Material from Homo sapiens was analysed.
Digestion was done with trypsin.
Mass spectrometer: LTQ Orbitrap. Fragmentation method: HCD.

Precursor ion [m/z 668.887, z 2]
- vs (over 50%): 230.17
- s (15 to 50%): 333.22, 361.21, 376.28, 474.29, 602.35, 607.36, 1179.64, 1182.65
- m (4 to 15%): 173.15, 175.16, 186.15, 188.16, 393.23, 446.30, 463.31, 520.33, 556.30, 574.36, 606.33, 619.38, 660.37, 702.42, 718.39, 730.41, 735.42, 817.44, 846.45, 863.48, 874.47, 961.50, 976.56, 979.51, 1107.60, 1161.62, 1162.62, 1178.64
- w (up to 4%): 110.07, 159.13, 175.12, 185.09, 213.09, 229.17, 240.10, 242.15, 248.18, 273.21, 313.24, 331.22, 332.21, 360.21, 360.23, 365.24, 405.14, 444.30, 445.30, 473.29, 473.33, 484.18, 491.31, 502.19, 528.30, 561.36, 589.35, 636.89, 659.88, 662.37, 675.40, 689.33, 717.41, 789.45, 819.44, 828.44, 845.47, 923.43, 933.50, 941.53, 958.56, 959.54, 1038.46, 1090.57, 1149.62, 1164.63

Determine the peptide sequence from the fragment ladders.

Precursor: m/z 668.887; charge: 2+; neutral mass: 1335.759 Da.

From the C-terminus, the y series, with water plus one proton (19.018) as its origin:
y1 376.28: +357.26 = K(+229.16)
y2 463.31: +87.03 = S
y3 520.33: +57.02 = G
y4 607.36: +87.03 = S
y5 735.42: +128.06 = Q
y6 863.48: +128.06 = Q
y7 976.56: +113.08 = L/I
MH+ minus the last y ion: 360.21 = M with the terminal +229.16

b ions: N-terminus first, starting mass one proton (1.007):
b1 361.21: +360.20 = M with the terminal +229.16
b2 474.29: +113.08 = L/I
b3 602.35: +128.06 = Q
b4 730.41: +128.06 = Q
b5 817.44: +87.03 = S
b6 874.47: +57.03 = G
b7 961.50: +87.03 = S
From the last b ion up to MH+ less water: 357.26 = K(+229.16)

The peptide assignment is [+229.1629]-MLQQSGSK[+229.1629], for which the calculated mass is 1335.759 Da. Note that the steps do not separate L from I.

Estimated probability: 99%
Fragment assignments: 230.17 [whole tag]; 242.15 [int LQ]; 333.22 [a1]; 361.21 [b1]; 376.28 [y1]; 445.30 [y2-H2O]; 446.30 [a2]; 463.31 [y2]; 474.29 [b2]; 520.33 [y3]; 574.36 [a3]; 589.35 [y4-H2O]; 602.35 [b3]; 607.36 [y4]; 659.88 [precursor-H2O^2]; 660.37 [precursor-NH3^2]; 702.42 [a4]; 717.41 [y5-H2O]; 718.39 [y5-NH3]; 730.41 [b4]; 735.42 [y5]; 789.45 [a5]; 817.44 [b5]; 845.47 [y6-H2O]; 846.45 [y6-NH3]; 863.48 [y6]; 874.47 [b6]; 933.50 [a7]; 958.56 [y7-H2O]; 959.54 [y7-NH3]; 961.50 [b7]; 976.56 [y7]